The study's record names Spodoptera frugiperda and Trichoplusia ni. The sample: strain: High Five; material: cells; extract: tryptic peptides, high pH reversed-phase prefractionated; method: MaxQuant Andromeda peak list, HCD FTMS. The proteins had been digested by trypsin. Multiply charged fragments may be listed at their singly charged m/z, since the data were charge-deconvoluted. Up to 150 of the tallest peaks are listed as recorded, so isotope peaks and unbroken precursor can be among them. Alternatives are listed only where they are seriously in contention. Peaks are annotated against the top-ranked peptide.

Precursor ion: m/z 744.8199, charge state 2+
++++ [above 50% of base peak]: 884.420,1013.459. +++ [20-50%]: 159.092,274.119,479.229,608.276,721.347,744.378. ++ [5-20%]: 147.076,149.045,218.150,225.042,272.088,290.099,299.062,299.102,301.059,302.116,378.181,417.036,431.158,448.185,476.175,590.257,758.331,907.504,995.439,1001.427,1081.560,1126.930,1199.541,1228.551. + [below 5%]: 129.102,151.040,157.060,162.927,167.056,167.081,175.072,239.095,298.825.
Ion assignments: y2 +AK = 218.150, y3 +C[Carbamidomethyl] = 378.181, y4 +T = 479.229, y5 +E = 608.276, y6 +I = 721.347, y7 +Y = 884.420, y8 +E = 1013.459, y9 +W = 1199.541, b2 +SS = 175.072, b3 +D = 290.099, b4 +W = 476.175, y1-H2O = 129.102, y5-H2O = 590.257, y8-H2O = 995.439, b2-H2O = 157.060, b3-H2O = 272.088, a2 = 147.076, a4 = 448.185, DW-CO internal = 274.119, DW internal = 302.116, DWE internal = 431.158, W immonium = 159.092
Sequence: SSDWEYIETC[Carbamidomethyl]AK, 0.99
Molecular formula: C64H93N15O24S
Theoretical neutral mass: 1487.6239 Da
Organism: Trichoplusia ni
Order not shown by the fragments: A11-K12